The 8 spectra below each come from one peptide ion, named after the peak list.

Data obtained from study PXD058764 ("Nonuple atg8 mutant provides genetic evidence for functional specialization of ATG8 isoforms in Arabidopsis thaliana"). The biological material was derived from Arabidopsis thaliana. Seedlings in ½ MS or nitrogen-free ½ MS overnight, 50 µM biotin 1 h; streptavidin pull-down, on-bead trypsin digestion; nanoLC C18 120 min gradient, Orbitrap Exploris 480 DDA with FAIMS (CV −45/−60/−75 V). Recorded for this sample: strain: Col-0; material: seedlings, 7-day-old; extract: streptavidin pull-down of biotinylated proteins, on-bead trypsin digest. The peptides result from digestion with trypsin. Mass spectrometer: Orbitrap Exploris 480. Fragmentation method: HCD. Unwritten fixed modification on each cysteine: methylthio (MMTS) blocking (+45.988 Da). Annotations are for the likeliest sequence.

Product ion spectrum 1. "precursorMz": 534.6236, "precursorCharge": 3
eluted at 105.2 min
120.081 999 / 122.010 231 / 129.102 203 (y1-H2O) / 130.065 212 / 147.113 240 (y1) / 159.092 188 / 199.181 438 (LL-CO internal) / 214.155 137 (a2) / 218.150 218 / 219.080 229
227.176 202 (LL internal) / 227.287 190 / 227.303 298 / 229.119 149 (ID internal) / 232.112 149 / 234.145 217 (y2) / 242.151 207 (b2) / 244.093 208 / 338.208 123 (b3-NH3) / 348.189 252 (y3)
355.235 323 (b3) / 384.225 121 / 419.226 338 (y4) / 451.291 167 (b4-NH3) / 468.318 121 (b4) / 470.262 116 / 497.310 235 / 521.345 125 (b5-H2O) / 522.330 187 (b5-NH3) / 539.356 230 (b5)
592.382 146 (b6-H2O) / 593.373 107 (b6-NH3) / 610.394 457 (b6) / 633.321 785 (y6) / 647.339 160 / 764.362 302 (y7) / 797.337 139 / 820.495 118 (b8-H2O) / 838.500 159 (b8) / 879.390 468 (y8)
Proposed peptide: QLLLAAIDMVDANSK
Estimated confidence: confident
Neutral mass: 1600.849 Da

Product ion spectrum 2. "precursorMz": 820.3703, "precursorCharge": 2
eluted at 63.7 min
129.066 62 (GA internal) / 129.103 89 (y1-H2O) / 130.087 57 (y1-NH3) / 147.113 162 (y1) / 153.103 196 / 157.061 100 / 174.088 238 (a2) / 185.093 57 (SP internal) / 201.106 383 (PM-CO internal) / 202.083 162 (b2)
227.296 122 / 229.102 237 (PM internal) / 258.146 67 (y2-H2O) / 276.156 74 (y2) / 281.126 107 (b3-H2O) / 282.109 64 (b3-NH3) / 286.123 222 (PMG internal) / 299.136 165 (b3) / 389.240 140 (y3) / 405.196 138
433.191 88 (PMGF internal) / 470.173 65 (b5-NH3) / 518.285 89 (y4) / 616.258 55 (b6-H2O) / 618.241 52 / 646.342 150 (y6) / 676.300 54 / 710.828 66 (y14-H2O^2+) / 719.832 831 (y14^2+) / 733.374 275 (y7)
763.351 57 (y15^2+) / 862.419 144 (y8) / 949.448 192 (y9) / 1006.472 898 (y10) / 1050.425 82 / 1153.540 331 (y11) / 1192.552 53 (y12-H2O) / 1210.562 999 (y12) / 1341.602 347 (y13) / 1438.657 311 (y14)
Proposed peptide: NSPMGFGSESGAELEK
Estimated confidence: confident
Neutral mass: 1638.726 Da

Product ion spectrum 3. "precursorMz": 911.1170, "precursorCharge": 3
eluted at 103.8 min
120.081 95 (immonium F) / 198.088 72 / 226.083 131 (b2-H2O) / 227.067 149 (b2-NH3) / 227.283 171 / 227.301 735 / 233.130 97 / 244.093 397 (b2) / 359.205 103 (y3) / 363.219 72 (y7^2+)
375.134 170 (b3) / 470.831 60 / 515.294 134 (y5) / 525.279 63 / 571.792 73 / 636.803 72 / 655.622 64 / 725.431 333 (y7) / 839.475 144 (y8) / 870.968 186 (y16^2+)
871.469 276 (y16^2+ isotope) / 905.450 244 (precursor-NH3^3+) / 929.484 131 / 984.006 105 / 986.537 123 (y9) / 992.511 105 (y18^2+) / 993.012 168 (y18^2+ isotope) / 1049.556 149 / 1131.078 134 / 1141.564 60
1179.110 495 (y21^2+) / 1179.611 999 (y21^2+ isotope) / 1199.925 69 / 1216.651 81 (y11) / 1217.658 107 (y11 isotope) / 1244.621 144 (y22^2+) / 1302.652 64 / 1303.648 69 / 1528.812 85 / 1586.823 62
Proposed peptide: QDMPYLQDGRPVDMVFNPLGVPSR
Estimated confidence: fairly confident
Neutral mass: 2730.329 Da

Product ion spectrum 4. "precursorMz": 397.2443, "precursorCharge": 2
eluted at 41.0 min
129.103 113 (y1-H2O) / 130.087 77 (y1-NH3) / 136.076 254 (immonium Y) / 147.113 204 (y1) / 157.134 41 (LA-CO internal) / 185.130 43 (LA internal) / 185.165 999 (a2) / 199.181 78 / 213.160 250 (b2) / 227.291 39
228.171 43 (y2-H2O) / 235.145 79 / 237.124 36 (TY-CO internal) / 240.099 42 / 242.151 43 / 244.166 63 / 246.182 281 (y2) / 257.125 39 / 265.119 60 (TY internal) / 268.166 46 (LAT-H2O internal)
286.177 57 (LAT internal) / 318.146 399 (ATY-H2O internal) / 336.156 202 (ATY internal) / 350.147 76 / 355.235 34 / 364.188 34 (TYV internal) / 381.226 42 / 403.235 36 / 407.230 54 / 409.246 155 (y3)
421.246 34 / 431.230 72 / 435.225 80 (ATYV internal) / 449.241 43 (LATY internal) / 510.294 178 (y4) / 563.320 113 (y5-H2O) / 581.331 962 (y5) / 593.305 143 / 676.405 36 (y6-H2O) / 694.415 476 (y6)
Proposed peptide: VLATYVK
Estimated confidence: confident
Neutral mass: 792.474 Da

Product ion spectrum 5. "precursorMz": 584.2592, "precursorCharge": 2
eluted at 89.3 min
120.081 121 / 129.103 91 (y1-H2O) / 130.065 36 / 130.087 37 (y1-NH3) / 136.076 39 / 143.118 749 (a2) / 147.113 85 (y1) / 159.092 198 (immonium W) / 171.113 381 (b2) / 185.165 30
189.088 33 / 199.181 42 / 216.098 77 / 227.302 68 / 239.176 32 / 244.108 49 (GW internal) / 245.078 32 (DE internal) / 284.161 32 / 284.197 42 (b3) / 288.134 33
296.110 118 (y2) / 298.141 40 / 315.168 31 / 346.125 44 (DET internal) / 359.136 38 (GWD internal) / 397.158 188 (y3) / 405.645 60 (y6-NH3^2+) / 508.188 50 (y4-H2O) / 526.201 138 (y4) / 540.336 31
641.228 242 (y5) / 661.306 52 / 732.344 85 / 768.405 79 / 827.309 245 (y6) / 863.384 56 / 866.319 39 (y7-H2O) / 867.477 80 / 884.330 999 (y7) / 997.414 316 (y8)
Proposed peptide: GLLGWDETCK
Estimated confidence: fairly confident
Neutral mass: 1166.504 Da

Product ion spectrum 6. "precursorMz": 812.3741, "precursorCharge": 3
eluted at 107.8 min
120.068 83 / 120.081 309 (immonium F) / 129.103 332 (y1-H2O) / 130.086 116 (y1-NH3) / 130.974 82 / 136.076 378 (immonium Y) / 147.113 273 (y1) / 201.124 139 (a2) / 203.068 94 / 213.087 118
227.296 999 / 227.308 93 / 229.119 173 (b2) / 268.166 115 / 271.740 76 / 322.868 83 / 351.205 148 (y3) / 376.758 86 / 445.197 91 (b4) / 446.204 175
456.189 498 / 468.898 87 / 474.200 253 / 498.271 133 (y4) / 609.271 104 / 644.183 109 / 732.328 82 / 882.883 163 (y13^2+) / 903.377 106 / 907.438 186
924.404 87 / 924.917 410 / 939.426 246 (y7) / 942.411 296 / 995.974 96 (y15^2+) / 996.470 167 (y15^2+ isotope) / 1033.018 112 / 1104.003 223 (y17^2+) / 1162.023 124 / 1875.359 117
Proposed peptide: LDSEIIYDRDFEYDYFGFK
Estimated confidence: fairly confident
Neutral mass: 2434.100 Da

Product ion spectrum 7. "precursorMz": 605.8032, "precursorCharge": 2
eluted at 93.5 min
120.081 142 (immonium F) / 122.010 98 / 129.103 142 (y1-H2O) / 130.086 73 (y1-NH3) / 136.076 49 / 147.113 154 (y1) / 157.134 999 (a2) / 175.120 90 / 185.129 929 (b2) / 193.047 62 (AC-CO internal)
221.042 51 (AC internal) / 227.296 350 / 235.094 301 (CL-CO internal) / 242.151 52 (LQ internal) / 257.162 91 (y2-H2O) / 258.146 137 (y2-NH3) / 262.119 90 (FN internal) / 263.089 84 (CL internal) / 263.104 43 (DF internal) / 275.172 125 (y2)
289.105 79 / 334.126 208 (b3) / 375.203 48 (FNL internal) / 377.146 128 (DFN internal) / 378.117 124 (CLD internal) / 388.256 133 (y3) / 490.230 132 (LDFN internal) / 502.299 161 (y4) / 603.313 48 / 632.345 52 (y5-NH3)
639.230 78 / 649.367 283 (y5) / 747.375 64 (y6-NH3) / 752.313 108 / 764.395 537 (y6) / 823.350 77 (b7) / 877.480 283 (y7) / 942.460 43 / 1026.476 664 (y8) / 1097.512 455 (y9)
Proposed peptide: IACLDFNLQK
Estimated confidence: confident
Neutral mass: 1209.592 Da

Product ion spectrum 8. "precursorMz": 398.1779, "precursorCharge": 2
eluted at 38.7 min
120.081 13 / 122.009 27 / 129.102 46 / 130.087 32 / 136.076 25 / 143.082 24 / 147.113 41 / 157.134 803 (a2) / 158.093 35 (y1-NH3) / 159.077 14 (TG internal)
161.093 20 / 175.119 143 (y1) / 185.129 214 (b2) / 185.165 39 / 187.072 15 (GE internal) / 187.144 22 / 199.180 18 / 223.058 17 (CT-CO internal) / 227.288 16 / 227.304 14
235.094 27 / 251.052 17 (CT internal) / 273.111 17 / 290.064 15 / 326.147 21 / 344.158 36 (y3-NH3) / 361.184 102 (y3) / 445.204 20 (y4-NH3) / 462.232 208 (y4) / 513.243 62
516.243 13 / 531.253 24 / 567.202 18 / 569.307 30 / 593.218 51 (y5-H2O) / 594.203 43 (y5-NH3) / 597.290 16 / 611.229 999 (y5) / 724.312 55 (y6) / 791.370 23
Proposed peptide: ALCTGER
Estimated confidence: confident
From protein: Peptidyl-prolyl cis-trans isomerase CYP19-1 (CYP19-1, Q38900)
Protein positions: 39-45
Protein's organism: Arabidopsis thaliana
Neutral mass: 794.341 Da